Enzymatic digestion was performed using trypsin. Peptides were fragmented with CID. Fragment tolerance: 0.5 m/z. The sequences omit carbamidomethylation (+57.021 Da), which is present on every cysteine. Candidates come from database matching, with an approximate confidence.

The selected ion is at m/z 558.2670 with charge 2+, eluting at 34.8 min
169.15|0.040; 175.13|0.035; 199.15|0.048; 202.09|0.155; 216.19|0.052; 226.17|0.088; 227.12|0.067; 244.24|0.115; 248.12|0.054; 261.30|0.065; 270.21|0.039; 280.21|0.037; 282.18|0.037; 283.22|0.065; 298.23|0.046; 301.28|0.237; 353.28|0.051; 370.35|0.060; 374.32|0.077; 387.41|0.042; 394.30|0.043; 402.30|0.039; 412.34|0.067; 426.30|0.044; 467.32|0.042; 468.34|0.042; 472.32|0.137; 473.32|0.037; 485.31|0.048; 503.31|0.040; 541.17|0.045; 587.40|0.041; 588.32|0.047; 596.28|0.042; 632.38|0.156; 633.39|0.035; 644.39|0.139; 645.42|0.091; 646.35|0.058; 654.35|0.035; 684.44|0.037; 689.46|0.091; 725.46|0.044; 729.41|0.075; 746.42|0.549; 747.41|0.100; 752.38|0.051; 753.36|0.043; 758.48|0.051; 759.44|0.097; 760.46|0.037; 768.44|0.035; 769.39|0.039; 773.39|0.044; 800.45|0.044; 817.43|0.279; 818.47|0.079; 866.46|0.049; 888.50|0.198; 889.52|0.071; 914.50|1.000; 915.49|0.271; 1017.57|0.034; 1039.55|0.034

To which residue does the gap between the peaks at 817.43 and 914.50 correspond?
The difference is 97.07, which corresponds to proline (P), residue mass 97.05.

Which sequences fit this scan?
SNPANEELNK
Posterior probability: 90%
Not ruled out: none

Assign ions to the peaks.
mz,ion
202.09,b2
244.24,y2-NH3
261.30,y2
282.18,b3-NH3
353.28,b4-NH3
370.35,b4
374.32,y3
467.32,b5-NH3
485.31,y4-H2O
503.31,y4
596.28,b6-NH3
632.38,y5
633.39,y5 isotope
729.41,y6-NH3
746.42,y6
747.41,y6 isotope
800.45,y7-NH3
817.43,y7
818.47,y7 isotope
914.50,y8
915.49,y8 isotope